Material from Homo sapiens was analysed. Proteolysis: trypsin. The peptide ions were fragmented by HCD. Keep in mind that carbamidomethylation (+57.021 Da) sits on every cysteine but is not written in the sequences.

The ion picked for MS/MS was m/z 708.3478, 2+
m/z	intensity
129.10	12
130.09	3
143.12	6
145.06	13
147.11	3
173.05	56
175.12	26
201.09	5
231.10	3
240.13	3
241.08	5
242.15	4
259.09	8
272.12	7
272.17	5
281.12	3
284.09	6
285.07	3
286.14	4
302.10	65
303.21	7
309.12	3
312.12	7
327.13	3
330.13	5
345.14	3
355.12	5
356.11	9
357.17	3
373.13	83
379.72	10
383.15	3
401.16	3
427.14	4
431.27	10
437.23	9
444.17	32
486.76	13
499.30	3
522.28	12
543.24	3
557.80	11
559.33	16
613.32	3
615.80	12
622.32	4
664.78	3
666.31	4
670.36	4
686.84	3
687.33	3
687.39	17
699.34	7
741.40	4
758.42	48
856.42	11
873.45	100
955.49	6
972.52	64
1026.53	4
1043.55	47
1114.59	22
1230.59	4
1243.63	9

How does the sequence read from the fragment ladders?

The precursor sits at m/z 708.3478 with charge 2+, so the neutral mass is 1414.681 Da.

The y ladder begins at 19.018 (water plus a proton) and is read from the C-terminus:
y1 175.12: +156.10 = R
y2 303.21: +128.09 = K
y3 431.27: +128.06 = Q
y4 559.33: +128.06 = Q
y5 687.39: +128.06 = Q
y6 758.42: +71.03 = A
y7 873.45: +115.03 = D
y8 972.52: +99.07 = V
y9 1043.55: +71.03 = A
y10 1114.59: +71.04 = A
y11 1243.63: +129.04 = E
Gap from the last y ion to MH+: 172.06 = a gap, perhaps D + G

Start at 1.007 (a proton) and follow the b series from the N-terminus:
b ion 173.05: +172.04 = a gap, perhaps D + G
b ion 302.10: +129.05 = E
b ion 373.13: +71.03 = A
b ion 444.17: +71.04 = A
b ion 543.24: +99.07 = V

Sequence with mass gaps: (172.04 Da)EAAVDAQQQKR.

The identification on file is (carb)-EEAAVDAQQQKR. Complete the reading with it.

Gap 172.04 -> (carb)-E (172.048)
Calculated mass 1414.680 Da; observed 1414.681 Da.

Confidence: 0.99
Matched peaks:
- a1, 145.06
- b1, 173.05
- y1, 175.12
- int(EA), 201.09
- int(AAV), 242.15
- int(EAA), 272.12
- b2-H2O, 284.09
- int(AVD), 286.14
- b2, 302.10
- y2, 303.21
- a3, 345.14
- b3-H2O, 355.12
- int(AAVD), 357.17
- b3, 373.13
- y6 2+, 379.72
- y3, 431.27
- y7 2+, 437.23
- b4, 444.17
- y8 2+, 486.76
- y9 2+, 522.28
- b5, 543.24
- y10 2+, 557.80
- y4, 559.33
- y11-H2O 2+, 613.32
- y11 2+, 622.32
- y5-NH3, 670.36
- y5, 687.39
- prec-H2O 2+, 699.34
- y6-NH3, 741.40
- y6, 758.42
- y7-NH3, 856.42
- y7, 873.45
- y8-NH3, 955.49
- y8, 972.52
- y9-NH3, 1026.53
- y9, 1043.55
- y10, 1114.59
- y11, 1243.63